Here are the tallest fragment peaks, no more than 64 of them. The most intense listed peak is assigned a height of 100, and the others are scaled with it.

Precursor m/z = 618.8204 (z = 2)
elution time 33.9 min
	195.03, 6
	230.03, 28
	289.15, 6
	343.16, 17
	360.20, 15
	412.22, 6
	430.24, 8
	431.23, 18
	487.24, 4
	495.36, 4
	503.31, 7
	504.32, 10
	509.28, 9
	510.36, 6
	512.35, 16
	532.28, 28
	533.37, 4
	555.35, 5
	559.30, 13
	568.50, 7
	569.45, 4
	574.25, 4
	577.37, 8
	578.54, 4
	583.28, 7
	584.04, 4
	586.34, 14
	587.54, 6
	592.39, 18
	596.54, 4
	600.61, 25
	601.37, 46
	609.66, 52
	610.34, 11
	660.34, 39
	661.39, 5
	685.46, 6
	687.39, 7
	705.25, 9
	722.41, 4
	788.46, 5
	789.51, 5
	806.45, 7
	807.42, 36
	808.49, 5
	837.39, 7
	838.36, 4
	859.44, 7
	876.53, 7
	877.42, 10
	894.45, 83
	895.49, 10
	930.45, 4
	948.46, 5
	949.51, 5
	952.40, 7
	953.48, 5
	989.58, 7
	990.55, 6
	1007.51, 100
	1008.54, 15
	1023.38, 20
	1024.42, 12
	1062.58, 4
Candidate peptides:
1. TQLSFQTAANR [confident, 99%]
PTMs: none
Theoretical neutral mass: 1235.6258 Da
Precursor error: +0.3 ppm
Backbone bonds with an ion: 9 of 10
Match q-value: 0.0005
Measured neutral mass: 1235.626 Da
Order not fixed by the main ion series: T1-Q2
Fragment ions:
- 230.03: b2
- 289.15: y2
- 343.16: b3
- 360.20: y3
- 412.22: b4-H2O
- 430.24: b4
- 431.23: y4
- 504.32: y9(2+)
- 532.28: y5
- 533.37: y5 iso1
- 559.30: b5-H2O
- 577.37: b5
- 609.66: parent-H2O(2+)
- 660.34: y6
- 661.39: y6 iso1
- 687.39: b6-H2O
- 705.25: b6
- 788.46: b7-H2O
- 806.45: b7
- 807.42: y7
- 808.49: y7 iso1
- 859.44: b8-H2O
- 877.42: b8
- 894.45: y8
- 895.49: y8 iso1
- 930.45: b9-H2O
- 948.46: b9
- 989.58: y9-H2O
- 1007.51: y9
- 1008.54: y9 iso1
- 1062.58: b10

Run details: Enzymatic digestion was performed using trypsin. The instrument in this experiment was LTQ Orbitrap Velos; ions were fragmented by CID. MS2 resolution: low (0.5 m/z tolerance).